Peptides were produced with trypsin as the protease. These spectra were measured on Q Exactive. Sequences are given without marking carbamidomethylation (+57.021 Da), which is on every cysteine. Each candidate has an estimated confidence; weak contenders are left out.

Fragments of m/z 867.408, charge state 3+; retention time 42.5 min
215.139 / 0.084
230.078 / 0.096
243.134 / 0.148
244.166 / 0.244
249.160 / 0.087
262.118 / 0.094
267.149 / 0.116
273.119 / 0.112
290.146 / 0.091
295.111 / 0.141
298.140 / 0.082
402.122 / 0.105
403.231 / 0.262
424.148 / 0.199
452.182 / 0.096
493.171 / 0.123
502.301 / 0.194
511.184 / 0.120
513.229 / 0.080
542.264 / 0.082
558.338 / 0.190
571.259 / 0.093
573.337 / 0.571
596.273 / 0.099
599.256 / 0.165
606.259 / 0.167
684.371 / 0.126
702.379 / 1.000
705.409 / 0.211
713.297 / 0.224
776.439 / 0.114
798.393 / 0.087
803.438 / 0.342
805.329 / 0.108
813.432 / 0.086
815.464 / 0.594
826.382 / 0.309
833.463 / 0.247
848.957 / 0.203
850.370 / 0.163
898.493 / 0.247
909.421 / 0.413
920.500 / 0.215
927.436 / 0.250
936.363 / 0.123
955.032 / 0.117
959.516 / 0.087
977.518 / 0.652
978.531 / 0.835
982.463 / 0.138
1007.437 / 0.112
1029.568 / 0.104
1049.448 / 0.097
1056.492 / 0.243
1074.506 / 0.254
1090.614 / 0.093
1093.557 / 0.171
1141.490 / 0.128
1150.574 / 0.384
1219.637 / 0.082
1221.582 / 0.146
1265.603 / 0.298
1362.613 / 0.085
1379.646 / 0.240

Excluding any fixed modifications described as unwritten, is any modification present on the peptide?
Yes. What should be reported: deamidation on Q17.

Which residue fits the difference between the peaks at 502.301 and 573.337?
Spacing 71.036 -> alanine (A), residue mass 71.037.

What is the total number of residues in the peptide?
Number of residues: 22.

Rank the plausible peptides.
AENHFNLTFFNDGDYIQ[+0.9840]AVLDR
Conf.: almost certain, 99%
Other contenders: nothing close

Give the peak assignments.
LT internal 215.139
ND internal 230.078
IQ[+0.9840] internal 243.134
FN internal 262.118
y2-NH3+ 273.119
y2+ 290.146
y3+ 403.231
b4+ 452.182
y4+ 502.301
a5+ 571.259
y5+ 573.337
b5+ 599.256
y6-H2O+ 684.371
y6+ 702.379
b6+ 713.297
a7+ 798.393
y7+ 815.464
b7+ 826.382
b8-H2O+ 909.421
b8+ 927.436
y8+ 978.531
b9-H2O+ 1056.492
b9+ 1074.506
y9+ 1093.557
y10+ 1150.574
b10+ 1221.582
y11+ 1265.603
y12-NH3+ 1362.613
y12+ 1379.646

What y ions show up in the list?
y2, y3, y4, y5, y6, y7, y8, y9, y10, y11 and y12.

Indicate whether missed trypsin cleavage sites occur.
No missed sites.

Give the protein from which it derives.
Alpha-1,4 glucan phosphorylase (M514_10296, A0A085NIT5), residues 616 to 637; the same sequence is also encoded elsewhere (other genes: 1).

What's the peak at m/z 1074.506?
m/z 1074.506 = b9+; the first 9 residues (AENHFNLTF), charge 1+.